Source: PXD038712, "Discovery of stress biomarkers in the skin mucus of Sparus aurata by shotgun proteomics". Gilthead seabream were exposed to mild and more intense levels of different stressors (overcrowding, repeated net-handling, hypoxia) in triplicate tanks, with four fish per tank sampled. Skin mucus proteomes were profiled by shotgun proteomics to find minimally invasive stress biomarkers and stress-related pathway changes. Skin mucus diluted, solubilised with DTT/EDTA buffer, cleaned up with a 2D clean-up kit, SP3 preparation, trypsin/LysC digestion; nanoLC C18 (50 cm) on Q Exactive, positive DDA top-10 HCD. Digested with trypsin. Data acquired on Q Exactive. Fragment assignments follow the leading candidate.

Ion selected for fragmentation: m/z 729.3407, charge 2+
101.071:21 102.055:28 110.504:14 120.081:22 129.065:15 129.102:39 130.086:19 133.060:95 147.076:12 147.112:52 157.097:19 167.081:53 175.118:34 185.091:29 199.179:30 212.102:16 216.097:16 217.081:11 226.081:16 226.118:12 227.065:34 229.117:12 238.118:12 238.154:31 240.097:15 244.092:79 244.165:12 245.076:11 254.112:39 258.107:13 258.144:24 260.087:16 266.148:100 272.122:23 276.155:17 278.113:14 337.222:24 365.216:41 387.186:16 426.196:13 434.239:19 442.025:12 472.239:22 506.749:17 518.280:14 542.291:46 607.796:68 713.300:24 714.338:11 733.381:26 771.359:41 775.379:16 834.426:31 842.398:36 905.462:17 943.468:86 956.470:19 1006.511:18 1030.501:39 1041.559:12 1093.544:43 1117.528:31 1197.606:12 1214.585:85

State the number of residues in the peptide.
Its length is 13 residues.

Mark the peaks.
101.071 Q immonium, 102.055 E immonium, 129.102 y1-H2O, 130.086 y1-NH3, 147.112 y1, 216.097 a2, 226.081 b2-H2O, 227.065 b2-NH3, 244.092 b2, 254.112 int(PSS-H2O), 258.144 y2-H2O, 272.122 int(PSS), 276.155 y2, 387.186 y3-H2O, 426.196 int(PAEQ), 472.239 y8++, 506.749 y9-H2O++, 518.280 y4, 607.796 y11++, 775.379 y6, 943.468 y8, 1030.501 y9, 1117.528 y10, 1214.585 y11

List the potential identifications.
DQPSSPAEQLEEK (prob. 0.99)

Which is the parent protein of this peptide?
endopeptidase La (LONP1, A0A671UXJ5), residues 303 to 315.

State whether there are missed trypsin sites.
There are none.

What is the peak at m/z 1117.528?
The peak at m/z 1117.528 is assigned to y10, which represents the last 10 residues (SSPAEQLEEK), charge 1+.